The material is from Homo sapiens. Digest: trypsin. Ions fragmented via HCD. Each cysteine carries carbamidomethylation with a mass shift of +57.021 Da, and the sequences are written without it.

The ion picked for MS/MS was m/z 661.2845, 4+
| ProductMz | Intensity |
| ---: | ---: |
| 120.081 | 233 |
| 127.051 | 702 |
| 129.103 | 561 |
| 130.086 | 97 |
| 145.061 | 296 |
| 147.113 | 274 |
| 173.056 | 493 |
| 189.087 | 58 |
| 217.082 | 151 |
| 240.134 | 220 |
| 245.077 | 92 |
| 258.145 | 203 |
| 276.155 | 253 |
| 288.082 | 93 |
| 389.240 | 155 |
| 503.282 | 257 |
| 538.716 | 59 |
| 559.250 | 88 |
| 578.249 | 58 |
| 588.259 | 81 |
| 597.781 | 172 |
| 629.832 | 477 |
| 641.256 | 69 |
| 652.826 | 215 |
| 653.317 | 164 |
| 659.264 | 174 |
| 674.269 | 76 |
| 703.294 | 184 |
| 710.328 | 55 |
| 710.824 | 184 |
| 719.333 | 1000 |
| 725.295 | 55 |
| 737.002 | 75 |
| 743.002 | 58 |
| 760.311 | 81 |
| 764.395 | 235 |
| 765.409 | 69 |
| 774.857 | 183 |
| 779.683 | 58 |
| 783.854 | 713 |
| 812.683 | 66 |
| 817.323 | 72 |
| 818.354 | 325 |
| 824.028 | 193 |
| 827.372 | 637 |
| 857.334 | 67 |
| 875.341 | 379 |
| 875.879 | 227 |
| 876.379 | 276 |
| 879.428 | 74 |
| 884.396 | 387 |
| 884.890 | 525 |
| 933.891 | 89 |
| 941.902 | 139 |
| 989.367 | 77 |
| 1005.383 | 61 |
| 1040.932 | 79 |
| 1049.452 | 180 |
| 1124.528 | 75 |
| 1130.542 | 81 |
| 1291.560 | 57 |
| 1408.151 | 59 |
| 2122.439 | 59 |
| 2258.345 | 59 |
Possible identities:
1) GDDEKNTDNSEDSRAEDNFNLEK (confidence 0.99)
Modifications: none
Elemental formula: C104H160N32O49
Theoretical neutral mass: 2641.1012 Da
Precursor mass error: +2.9 ppm
Explained intensity: 72%
Source protein: Protein polybromo-1 (PBRM1, Q86U86)
Protein's organism: Homo sapiens
Precursor neutral mass: 2641.109 Da
Marked peaks:
147.113 y1
276.155 y2
389.240 y3
503.282 y4
764.395 y6
879.428 y7
719.333 y12²⁺
783.854 y13²⁺
827.372 y14²⁺
884.396 y15²⁺
941.902 y16²⁺
1049.452 y18²⁺
824.028 y21³⁺
173.056 b2
288.082 b3
659.264 b6
760.311 b7
875.341 b8
538.716 b10²⁺
129.103 y1-H2O
130.086 y1-NH3
258.145 y2-H2O
653.317 y11-NH3²⁺
710.328 y12-H2O²⁺
710.824 y12-NH3²⁺
774.857 y13-H2O²⁺
875.879 y15-NH3²⁺
1040.932 y18-NH3²⁺
641.256 b6-H2O
857.334 b8-H2O
145.061 a2
189.087 internal TD-CO
217.082 internal TD
245.077 internal DE
120.081 immonium F
876.379 y15-NH3²⁺ iso1
884.890 y15²⁺ iso1